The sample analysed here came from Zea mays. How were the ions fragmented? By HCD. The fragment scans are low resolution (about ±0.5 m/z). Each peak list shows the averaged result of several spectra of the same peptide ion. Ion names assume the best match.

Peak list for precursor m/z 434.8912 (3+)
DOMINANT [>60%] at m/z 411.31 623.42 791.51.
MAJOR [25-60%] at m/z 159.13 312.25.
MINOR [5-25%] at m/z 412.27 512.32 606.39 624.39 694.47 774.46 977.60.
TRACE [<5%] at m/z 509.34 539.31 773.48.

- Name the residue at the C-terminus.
  R = arginine.

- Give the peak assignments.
  y_3 = 411.31; y_5 = 623.42; y_5 2+ = 312.25; y_6 = 694.47; y_7 = 791.51; y_8 = 977.60; b_4 = 512.32; y_4-NH3 = 509.34; y_5-NH3 = 606.39; y_7-H2O = 773.48; y_7-NH3 = 774.46; immonium W = 159.13; y_3 isotope = 412.27; y_5 isotope = 624.39

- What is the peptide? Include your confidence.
  LPDWPAPDHVR
P(correct): 0.99

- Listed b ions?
  b4.

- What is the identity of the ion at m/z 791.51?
  m/z 791.51 represents y_7, namely the last 7 residues (PAPDHVR), charge 1+.